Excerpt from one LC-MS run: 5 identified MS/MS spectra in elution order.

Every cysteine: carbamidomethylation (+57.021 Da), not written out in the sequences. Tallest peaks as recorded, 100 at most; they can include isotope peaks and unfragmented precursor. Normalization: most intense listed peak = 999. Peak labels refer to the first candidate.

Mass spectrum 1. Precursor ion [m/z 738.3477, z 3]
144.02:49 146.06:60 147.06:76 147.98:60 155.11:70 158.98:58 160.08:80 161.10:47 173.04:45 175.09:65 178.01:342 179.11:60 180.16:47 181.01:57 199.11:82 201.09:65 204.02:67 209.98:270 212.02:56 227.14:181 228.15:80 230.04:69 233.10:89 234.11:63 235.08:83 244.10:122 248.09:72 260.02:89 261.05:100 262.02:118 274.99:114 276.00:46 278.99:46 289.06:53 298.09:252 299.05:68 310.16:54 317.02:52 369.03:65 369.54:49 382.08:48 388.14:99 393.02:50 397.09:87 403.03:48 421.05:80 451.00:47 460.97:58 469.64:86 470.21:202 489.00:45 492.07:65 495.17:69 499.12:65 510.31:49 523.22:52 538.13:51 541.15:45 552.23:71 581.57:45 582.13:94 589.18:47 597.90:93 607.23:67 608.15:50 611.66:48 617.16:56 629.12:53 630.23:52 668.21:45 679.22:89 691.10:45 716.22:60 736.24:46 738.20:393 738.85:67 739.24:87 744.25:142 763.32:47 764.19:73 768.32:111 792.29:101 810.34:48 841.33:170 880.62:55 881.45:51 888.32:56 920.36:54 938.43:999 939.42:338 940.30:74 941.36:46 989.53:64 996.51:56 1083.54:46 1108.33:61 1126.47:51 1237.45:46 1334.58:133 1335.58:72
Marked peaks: 147.06: y1, 173.04: a2, 201.09: b2, 310.16: y2, 470.21: y7 2+, 607.23: y4, 716.22: b6, 744.25: y5, 841.33: y6, 938.43: y7, 939.42: y7 isotope, 1237.45: y10, 1334.58: y11, 1335.58: y11 isotope
Peptide matches:
* VTQCNLYPEAVPPHCHYK: 98%
Modified residues: only the fixed ones
Calculated monoisotopic mass: 2212.0194 Da
Intensity explained: 27%
Order taken from the database: V1-T2, Q3-L6, E9-V11, C15-H16

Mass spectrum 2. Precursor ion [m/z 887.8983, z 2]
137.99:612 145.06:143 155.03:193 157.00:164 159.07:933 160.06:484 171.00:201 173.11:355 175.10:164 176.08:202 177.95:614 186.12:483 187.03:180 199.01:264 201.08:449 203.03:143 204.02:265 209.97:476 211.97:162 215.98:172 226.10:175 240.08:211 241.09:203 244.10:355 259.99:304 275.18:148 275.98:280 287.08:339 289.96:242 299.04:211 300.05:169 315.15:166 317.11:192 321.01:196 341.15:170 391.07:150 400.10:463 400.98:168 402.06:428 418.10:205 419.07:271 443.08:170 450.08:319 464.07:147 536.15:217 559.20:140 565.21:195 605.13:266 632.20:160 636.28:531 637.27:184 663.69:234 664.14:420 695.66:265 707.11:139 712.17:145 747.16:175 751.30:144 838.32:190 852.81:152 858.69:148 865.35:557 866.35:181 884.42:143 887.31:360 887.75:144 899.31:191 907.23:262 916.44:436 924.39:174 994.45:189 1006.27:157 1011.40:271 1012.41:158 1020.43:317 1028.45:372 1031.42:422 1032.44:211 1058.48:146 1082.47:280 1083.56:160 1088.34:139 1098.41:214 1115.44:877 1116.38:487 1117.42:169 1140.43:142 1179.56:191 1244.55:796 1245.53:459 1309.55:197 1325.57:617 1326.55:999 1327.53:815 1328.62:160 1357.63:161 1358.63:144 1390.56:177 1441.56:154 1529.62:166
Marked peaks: 157.00: y1-H2O, 159.07: b2, 175.10: y1, 275.18: a4, 400.10: b5-H2O, 400.98: b5-H2O isotope, 402.06: y3, 418.10: b5, 565.21: y4, 632.20: a7, 636.28: y5, 637.27: y5 isotope, 747.16: b8, 751.30: y6, 865.35: y7, 866.35: y7 isotope, 1006.27: b10-H2O, 1011.40: y8-NH3, 1012.41: y8-NH3 isotope, 1028.45: y8, 1098.41: y9-NH3, 1115.44: y9, 1116.38: y9 isotope, 1244.55: y10, 1245.53: y10 isotope, 1357.63: y11, 1358.63: y11 isotope, 1529.62: y13
Peptide matches:
* TGSGDIESYNDAYQVR: 99%
Modified residues: none
Calculated monoisotopic mass: 1773.7806 Da
Intensity explained: 32%
Order taken from the database: T1-G2, G4-D5, Q14-V15

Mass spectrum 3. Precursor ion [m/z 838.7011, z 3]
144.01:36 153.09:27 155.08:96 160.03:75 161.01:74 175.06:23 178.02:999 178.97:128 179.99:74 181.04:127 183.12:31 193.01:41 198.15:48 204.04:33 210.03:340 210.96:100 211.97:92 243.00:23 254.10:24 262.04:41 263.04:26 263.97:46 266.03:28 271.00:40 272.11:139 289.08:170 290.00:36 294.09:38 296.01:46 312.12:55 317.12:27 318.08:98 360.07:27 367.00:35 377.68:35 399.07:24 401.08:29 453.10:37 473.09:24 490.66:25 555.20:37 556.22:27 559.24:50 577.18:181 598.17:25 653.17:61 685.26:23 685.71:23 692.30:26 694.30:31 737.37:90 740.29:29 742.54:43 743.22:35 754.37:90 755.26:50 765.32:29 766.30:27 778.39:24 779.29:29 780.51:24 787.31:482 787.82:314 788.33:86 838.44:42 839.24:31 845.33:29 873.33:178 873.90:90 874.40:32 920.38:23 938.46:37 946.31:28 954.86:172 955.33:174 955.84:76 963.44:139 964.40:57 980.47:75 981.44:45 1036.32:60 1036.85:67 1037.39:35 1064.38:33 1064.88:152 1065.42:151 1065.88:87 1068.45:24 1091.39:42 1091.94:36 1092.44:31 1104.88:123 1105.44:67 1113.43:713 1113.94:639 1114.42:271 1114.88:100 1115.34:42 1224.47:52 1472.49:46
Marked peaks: 175.06: y1, 272.11: y2, 289.08: b2, 737.37: y6-NH3, 754.37: y6, 755.26: y6 isotope, 787.31: y13 2+, 873.33: y15 2+, 955.33: y16 2+, 963.44: y8-NH3, 964.40: y8-NH3 isotope, 1064.88: y18 2+, 1104.88: y19-H2O 2+ or y19-NH3 2+, 1113.43: y19 2+
Peptide matches:
* CQPGYYGDGFQCTPEPTQRPR: 99%
Modified residues: only the fixed ones
Calculated monoisotopic mass: 2513.0852 Da
Intensity explained: 28%
Order taken from the database: C1-Q2, G4-Y5, G7-D8, G9-E15, P16-R19

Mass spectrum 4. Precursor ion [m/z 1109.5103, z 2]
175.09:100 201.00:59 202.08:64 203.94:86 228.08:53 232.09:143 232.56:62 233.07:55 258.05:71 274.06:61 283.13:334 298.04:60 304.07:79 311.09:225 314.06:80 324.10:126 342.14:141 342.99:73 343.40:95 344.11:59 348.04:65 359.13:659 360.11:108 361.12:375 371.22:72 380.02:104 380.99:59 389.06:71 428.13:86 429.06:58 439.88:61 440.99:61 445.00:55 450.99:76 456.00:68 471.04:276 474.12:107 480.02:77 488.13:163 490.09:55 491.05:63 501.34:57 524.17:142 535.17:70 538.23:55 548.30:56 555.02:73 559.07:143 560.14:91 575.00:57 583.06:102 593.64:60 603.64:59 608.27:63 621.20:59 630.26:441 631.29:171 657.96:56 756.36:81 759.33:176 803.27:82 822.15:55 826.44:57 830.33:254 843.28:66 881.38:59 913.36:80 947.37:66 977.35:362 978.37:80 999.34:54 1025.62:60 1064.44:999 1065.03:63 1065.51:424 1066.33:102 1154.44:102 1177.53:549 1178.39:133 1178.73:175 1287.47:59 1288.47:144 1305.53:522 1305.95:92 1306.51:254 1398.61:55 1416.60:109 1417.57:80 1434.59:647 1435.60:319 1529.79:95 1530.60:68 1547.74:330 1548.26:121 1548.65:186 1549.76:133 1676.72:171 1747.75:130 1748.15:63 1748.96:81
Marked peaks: 175.09: y1, 283.13: a2, 311.09: b2, 342.14: y3-NH3, 359.13: y3, 360.11: y3 isotope, 471.04: b3, 488.13: y4, 524.17: b4-H2O, 559.07: y5, 630.26: y6, 631.29: y6 isotope, 756.36: a6, 759.33: y7, 830.33: y8, 913.36: b7, 977.35: y9, 978.37: y9 isotope, 1064.44: y10, 1154.44: b9, 1177.53: y11, 1178.39: y11 isotope, 1287.47: y12-H2O, 1288.47: y12-NH3, 1305.53: y12, 1416.60: y13-H2O, 1434.59: y13, 1435.60: y13 isotope, 1547.74: y14, 1676.72: y15, 1747.75: y16
Peptide matches:
* FYCAELEQLSFAEAAEPSR: 99%
Modified residues: only the fixed ones
Calculated monoisotopic mass: 2217.0048 Da
Intensity explained: 57%
Order taken from the database: F1-Y2, P17-S18

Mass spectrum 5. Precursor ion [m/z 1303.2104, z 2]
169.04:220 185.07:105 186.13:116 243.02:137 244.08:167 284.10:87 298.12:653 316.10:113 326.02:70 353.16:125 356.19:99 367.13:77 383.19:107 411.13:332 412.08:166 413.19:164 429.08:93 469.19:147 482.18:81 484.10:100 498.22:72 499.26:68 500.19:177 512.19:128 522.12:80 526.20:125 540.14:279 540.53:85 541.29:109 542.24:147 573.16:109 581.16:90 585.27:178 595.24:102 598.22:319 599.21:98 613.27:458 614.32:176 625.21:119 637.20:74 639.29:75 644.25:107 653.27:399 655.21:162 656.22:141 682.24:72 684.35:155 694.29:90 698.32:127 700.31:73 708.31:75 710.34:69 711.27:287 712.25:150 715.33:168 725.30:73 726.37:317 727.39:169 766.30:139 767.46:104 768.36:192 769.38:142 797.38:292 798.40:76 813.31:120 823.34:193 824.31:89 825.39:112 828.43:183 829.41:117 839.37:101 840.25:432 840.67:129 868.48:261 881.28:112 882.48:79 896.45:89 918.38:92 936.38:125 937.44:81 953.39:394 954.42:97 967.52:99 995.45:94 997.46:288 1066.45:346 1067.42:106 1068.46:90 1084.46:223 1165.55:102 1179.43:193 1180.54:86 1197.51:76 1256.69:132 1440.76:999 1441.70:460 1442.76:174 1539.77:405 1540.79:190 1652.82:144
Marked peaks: 169.04: b2-NH3, 186.13: b2, 244.08: y2, 284.10: b3-NH3, 469.19: b5, 573.16: y5, 581.16: b6-NH3, 598.22: b6, 599.21: b6 isotope, 644.25: y6, 694.29: b7-NH3, 698.32: y7-NH3, 711.27: b7, 712.25: b7 isotope, 715.33: y7, 823.34: b8-NH3, 824.31: b8-NH3 isotope, 828.43: y8, 829.41: y8 isotope, 840.25: b8, 936.38: b9-NH3, 937.44: b9-NH3 isotope, 953.39: b9, 954.42: b9 isotope, 1066.45: b10, 1067.42: b10 isotope, 1165.55: b11, 1256.69: y12, 1440.76: y14, 1441.70: y14 isotope, 1539.77: y15, 1540.79: y15 isotope, 1652.82: y16
Peptide matches:
* NADPAELELIVPSPAFILAAESLPK: 99%
Modified residues: none
Calculated monoisotopic mass: 2604.4051 Da
Intensity explained: 41%
Order taken from the database: N1-A2, D3-A5, P12-S13, P14-I17, E21-L23, P24-K25

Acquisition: The proteins underwent trypsin digestion. Note that fragmentation was by HCD. Expect fragment mass errors of up to 0.5 m/z.